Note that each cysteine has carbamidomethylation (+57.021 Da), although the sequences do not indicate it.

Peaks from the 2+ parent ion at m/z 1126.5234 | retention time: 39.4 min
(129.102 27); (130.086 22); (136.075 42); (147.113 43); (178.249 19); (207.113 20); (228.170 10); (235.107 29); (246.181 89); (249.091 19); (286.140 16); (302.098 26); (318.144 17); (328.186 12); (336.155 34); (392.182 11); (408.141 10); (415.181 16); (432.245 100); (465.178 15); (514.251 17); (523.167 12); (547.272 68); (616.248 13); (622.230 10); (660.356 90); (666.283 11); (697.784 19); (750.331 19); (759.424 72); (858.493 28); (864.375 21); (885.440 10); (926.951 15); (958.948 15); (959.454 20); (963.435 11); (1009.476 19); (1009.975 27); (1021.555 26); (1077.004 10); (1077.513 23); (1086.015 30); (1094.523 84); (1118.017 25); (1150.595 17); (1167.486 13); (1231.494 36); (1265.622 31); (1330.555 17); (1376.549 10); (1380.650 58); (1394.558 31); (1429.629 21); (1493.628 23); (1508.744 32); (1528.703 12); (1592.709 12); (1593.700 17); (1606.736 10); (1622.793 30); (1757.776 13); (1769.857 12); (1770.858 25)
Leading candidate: AYTM[Oxidation]FNKDDEYVVLDGEVK, probability 0.99
Mass error: -1.4 ppm | Cleavages seen: 16 of 18 | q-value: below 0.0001 | Protein: Protein translocase subunit SecA (secA, A0A0T7APW0) | Protein's organism: Prevotella intermedia | Order not shown by the fragments: A1-Y2, G16-E17
Fragment annotation: 147.113 (y1) | 246.181 (y2) | 432.245 (y4) | 547.272 (y5) | 660.356 (y6) | 759.424 (y7) | 858.493 (y8) | 1021.555 (y9) | 1150.595 (y10) | 1265.622 (y11) | 1380.650 (y12) | 1508.744 (y13) | 1622.793 (y14) | 1769.857 (y15) | 885.440 (y15++) | 958.948 (y16++) | 1009.476 (y17++) | 235.107 (b2) | 336.155 (b3) | 1231.494 (b10) | 616.248 (b10++) | 1394.558 (b11) | 697.784 (b11++) | 1493.628 (b12) | 129.102 (y1-H2O) | 130.086 (y1-NH3) | 228.170 (y2-H2O) | 926.951 (y16-CH4SO++) | 318.144 (b3-H2O) | 465.178 (b4-H2O) | 1167.486 (b10-CH4SO) | 1330.555 (b11-CH4SO) | 1376.549 (b11-H2O) | 1429.629 (b12-CH4SO) | 1528.703 (b13-CH4SO) | 207.113 (a2) | 1094.523 (parent-CH4SO++) | 1118.017 (parent-NH3++) | 249.091 (int TM[Oxidation]) | 286.140 (int LDG) | 302.098 (int DGE) | 328.186 (int VLD) | 392.182 (int EYV) | 408.141 (int DEY) | 415.181 (int LDGE) | 523.167 (int DDEY) | 136.075 (imm(Y)) | 959.454 (y16++ isotope) | 1009.975 (y17++ isotope)

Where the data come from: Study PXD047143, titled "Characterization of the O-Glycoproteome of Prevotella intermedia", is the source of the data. Source species: Prevotella intermedia ATCC 25611 = DSM 20706. Sample conditions: strain: ATCC 25611. The digest was prepared with trypsin. Mass spectrometer: Orbitrap Fusion Lumos.